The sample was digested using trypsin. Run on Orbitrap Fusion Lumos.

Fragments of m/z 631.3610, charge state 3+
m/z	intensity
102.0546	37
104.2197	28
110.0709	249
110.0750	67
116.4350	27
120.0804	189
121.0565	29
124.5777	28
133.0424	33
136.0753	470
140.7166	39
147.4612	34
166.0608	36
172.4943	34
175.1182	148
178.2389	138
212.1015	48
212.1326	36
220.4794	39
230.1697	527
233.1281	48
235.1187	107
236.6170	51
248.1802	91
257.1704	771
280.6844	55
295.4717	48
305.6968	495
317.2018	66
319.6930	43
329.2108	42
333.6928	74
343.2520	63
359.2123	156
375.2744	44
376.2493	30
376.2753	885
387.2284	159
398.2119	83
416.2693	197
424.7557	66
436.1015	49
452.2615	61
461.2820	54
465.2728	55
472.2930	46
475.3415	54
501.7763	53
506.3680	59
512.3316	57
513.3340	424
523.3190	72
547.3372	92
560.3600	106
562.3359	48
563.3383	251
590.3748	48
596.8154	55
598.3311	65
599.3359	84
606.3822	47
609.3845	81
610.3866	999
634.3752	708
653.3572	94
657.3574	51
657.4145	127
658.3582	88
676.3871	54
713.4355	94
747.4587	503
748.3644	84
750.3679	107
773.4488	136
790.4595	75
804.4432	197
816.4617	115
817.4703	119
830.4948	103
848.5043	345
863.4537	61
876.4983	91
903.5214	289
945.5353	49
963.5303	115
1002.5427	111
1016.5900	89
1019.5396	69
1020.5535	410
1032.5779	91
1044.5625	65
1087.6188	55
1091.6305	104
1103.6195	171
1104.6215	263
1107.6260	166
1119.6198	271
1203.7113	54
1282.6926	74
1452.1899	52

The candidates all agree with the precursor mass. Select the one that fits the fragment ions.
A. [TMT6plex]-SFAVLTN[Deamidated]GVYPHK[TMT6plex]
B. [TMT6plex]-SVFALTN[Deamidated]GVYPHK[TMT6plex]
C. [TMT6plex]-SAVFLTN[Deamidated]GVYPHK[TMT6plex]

Candidate B. The b and y ions that match come to 17 for A, 19 for B and 17 for C.

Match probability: 99%
Peak annotations: 610.3866 y3 | 376.2753 y1 | 257.1704 y2 2+ | 634.3752 b4 | 230.1697 intact tag | 747.4587 b5 | 305.6968 y3 2+ | 136.0753 imm Y | 513.3340 y2 | 1020.5535 b8 | 848.5043 b6 | 1119.6198 b9 | 563.3383 b3 | 110.0709 imm H | 416.2693 b2 | 120.0804 imm F | 387.2284 y4 2+ | 773.4488 y4 | 963.5303 b7 | 1002.5427 b8-H2O | 235.1187 internal PH | 1091.6305 a9 | 830.4948 b6-H2O | 1282.6926 b10 | 317.2018 b1 | 1044.5625 y7 | 465.2728 y6 2+ | 606.3822 a4